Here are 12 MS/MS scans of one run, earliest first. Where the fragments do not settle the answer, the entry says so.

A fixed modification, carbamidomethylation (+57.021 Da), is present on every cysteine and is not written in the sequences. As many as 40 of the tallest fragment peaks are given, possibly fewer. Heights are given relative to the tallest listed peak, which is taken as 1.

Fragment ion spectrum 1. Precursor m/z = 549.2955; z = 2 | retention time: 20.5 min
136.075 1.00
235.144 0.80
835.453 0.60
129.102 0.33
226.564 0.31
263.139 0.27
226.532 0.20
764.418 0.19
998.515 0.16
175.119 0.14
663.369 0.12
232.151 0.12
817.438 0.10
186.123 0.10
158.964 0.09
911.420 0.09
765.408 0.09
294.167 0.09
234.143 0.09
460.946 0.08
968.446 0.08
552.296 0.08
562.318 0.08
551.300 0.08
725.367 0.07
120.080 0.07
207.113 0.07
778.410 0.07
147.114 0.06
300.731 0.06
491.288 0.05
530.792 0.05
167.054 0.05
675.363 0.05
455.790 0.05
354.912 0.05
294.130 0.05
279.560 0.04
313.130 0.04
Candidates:
1. VYATTSQLSK (0.99)
Mods: none
Chemical formula: C48H80N12O17
Theoretical neutral mass: 1096.5764 Da
Precursor mass error: +0.0 ppm
Order not shown by the fragments: S6-L8
Interpreted peaks:
y1	147.114
y2	234.143
y5	562.318
y6	663.369
y7	764.418
y8	835.453
y9	998.515
b2	263.139
y1-H2O	129.102
y8-H2O	817.438
a2	235.144
Imm-Y	136.075

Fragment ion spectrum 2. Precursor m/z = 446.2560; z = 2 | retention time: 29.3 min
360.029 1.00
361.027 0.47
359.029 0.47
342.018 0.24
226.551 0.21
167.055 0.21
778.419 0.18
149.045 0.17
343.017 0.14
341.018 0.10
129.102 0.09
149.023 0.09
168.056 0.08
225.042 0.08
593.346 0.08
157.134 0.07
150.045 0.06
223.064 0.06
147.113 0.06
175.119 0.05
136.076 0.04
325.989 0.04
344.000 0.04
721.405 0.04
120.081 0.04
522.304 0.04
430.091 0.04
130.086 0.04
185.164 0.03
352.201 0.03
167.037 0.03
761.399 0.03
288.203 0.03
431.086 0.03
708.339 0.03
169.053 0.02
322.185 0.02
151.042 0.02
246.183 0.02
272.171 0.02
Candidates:
1. IGQATVFR (0.90)
Mods: none
Chemical formula: C40H66N12O11
Theoretical neutral mass: 890.4974 Da
Precursor mass error: +0.1 ppm
Protein: DUF1479-domain-containing protein (FOMPIDRAFT_1027188, S8ERG6)
Order not shown by the fragments: T5-V6
Interpreted peaks:
y1	175.119
y2	322.185
y4	522.304
y5	593.346
y6	721.405
y7	778.419
y7-NH3	761.399
b4-H2O	352.201
Imm-F	120.081

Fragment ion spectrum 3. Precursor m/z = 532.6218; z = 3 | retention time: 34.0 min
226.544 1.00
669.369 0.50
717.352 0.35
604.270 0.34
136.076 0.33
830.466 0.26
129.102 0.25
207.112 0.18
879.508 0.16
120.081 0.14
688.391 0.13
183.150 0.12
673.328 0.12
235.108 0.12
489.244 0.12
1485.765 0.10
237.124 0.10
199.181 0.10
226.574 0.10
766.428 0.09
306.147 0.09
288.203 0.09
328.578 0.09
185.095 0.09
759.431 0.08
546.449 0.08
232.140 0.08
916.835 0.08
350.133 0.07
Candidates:
1. ARVVQDPLIDQEGR (0.90)
Mods: none
Chemical formula: C67H114N22O23
Theoretical neutral mass: 1594.8427 Da
Precursor mass error: +0.5 ppm
Protein: Beta-mannosidase B (FOMPIDRAFT_49536, S8EJV5)
Order not shown by the fragments: A1-D6, Q11-E12, G13-R14
Interpreted peaks:
y2	232.140
y4	489.244
y5	604.270
y6	717.352
b6	669.369
b7	766.428
b8	879.508

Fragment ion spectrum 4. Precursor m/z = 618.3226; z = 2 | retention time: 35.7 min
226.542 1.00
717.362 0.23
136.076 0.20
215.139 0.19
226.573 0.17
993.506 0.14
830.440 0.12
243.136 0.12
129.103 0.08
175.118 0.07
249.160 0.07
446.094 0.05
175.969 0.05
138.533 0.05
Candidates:
1. EIYLGNAGTAAR (0.90)
Mods: none
Chemical formula: C53H86N16O18
Theoretical neutral mass: 1234.6306 Da
Precursor mass error: +0.0 ppm
Order not shown by the fragments: E1-I2, G5-A11
Interpreted peaks:
y1	175.118
y8	717.362
y9	830.440
y10	993.506
b2	243.136
a2	215.139
Imm-Y	136.076

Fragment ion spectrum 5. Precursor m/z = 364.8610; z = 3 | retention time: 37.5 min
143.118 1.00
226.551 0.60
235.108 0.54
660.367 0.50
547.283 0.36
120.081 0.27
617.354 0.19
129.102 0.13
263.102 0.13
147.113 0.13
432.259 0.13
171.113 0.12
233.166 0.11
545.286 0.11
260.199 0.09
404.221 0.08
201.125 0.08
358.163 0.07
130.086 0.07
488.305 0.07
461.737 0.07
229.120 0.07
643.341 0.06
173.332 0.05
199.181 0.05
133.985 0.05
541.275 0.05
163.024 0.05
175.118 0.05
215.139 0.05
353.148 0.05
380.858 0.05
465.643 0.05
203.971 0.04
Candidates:
1. GLDFIDREK (0.99)
Mods: none
Chemical formula: C48H77N13O16
Theoretical neutral mass: 1091.5611 Da
Precursor mass error: +0.0 ppm
Order not shown by the fragments: G1-L2, R7-E8
Interpreted peaks:
y1	147.113
y3	432.259
y4	547.283
y5	660.367
y6++	404.221
y7++	461.737
b2	171.113
y1-H2O	129.102
y1-NH3	130.086
y5-NH3	643.341
a2	143.118
internal LD-CO	201.125
internal LD	229.120
internal DF-CO	235.108
internal DF	263.102
Imm-F	120.081

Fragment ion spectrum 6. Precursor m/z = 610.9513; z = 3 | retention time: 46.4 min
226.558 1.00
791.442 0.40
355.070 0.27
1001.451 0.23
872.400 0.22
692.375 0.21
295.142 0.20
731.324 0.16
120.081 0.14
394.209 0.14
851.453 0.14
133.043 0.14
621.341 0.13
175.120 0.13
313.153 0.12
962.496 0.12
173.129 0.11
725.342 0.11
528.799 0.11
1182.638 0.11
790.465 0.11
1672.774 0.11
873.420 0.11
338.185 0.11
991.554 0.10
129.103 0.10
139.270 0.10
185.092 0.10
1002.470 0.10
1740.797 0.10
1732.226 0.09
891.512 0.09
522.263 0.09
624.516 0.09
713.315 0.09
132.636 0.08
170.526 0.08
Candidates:
1. GRGNVCSVEFNCLYR (0.90)
Mods: only the fixed ones
Chemical formula: C76H119N25O24S2
Theoretical neutral mass: 1829.8301 Da
Precursor mass error: +1.1 ppm
Order not shown by the fragments: G1-S7, N11-L13
Interpreted peaks:
y1	175.120
y2	338.185
y5	725.342
y6	872.400
y7	1001.451
b7	731.324
b7-H2O	713.315
Imm-F	120.081
Imm-C(cam)	133.043

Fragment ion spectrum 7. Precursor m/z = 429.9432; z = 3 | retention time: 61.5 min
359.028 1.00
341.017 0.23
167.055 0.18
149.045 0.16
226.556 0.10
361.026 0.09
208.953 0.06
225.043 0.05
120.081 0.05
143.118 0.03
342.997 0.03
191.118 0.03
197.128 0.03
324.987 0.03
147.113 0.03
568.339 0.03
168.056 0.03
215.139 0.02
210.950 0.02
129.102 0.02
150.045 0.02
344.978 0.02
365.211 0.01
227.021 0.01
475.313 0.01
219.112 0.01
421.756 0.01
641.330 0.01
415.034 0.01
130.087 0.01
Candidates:
1. AVPAHGVVALLLK (0.60)
2. other (0.40)
Interpreted peaks:
y1	147.113
y9++	475.313
y1-H2O	129.102
y1-NH3	130.087
a2	143.118

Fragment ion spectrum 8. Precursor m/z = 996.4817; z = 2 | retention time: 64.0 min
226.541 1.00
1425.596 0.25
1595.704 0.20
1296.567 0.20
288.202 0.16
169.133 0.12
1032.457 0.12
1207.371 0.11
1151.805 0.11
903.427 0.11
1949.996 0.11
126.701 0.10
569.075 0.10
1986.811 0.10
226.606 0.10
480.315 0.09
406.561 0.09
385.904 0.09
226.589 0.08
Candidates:
1. LSPVGIETYENEQEDLR (0.90)
Mods: none
Chemical formula: C85H134N22O33
Theoretical neutral mass: 1990.9484 Da
Precursor mass error: +0.2 ppm
Protein: Epoxide hydrolase N-terminal domain-containing protein (FOMPIDRAFT_1030016, S8FI21)
Order not shown by the fragments: L1-V4, G5-I6, T8-Y9, N11-D15, L16-R17
Interpreted peaks:
y2	288.202
y7	903.427
y8	1032.457
y10	1296.567
y11	1425.596
y13	1595.704

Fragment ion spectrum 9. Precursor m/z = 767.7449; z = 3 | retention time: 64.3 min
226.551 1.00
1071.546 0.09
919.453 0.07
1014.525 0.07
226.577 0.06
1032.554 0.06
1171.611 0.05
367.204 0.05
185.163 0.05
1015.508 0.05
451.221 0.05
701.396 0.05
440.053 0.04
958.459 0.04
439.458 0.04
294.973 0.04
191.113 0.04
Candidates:
1. SFSKGDPTVLVVGGGQAGLDVAAR (0.60)
2. other (0.40)
Interpreted peaks:
y7	701.396
y11	1014.525
y12	1071.546
b9	919.453
b10	1032.554
b9-H2O++	451.221
b10-NH3	1015.508

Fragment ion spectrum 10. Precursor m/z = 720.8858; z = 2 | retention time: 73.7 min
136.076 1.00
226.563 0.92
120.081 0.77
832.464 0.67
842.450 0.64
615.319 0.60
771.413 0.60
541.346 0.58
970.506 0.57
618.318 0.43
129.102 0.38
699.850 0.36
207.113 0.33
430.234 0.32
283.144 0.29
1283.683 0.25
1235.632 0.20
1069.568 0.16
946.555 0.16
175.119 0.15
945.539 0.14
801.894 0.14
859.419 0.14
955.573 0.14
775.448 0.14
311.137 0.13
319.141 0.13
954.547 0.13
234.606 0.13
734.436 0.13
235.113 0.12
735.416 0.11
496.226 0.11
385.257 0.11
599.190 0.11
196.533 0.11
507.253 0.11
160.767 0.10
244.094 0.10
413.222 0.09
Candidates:
1. FYNAIGGGYIPLR (0.99)
Mods: none
Chemical formula: C69H101N17O17
Theoretical neutral mass: 1439.7561 Da
Precursor mass error: +0.6 ppm
Protein: Protein transport protein SFT2 (FOMPIDRAFT_129956, S8F6S8)
Order not shown by the fragments: F1-Y2, N3-A4, G7-I10, P11-L12
Interpreted peaks:
y1	175.119
y3	385.257
y7	775.448
y8	832.464
y9	945.539
b2	311.137
b4	496.226
a2	283.144
Imm-F	120.081
Imm-Y	136.076

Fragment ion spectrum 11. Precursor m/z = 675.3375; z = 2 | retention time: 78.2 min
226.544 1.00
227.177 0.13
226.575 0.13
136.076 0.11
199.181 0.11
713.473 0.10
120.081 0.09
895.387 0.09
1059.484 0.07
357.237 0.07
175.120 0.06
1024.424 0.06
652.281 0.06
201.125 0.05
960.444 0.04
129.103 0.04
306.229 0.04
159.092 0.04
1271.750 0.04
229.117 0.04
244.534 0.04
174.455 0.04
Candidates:
1. LLVEGWWGM(+15.99)SR (0.99)
Mods: oxidation on M9
Chemical formula: C62H92N16O16S
Theoretical neutral mass: 1348.6598 Da
Precursor mass error: +0.5 ppm
Protein: Delta(14)-sterol reductase ERG24 (FOMPIDRAFT_1111610, S8EIY5)
Order not shown by the fragments: G5-W6, W7-S10
Interpreted peaks:
y1	175.120
y5	652.281
y7	895.387
y8	1024.424
b2	227.177
a2	199.181
Imm-W	159.092

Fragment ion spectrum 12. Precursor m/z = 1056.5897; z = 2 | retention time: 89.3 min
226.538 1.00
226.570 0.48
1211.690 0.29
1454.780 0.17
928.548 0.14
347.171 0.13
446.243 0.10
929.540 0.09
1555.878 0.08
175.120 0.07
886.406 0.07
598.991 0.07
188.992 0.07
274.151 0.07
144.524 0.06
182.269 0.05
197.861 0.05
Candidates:
1. FAQVLVNEPSVPETISILR (0.90)
Mods: none
Chemical formula: C96H158N24O29
Theoretical neutral mass: 2111.1627 Da
Precursor mass error: +1.0 ppm
Order not shown by the fragments: F1-Q3, L5-V6, N7-E8, P9-V11, P12-L18
Interpreted peaks:
y1	175.120
y8	928.548
y11	1211.690
y13	1454.780
b3	347.171
b4	446.243

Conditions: The sample comes from Fomitopsis pinicola. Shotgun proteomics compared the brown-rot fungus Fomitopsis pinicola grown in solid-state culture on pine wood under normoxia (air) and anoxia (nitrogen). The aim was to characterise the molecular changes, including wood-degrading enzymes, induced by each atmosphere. The protein sample was treated with trypsin for digestion. MS used: Orbitrap Exploris 480.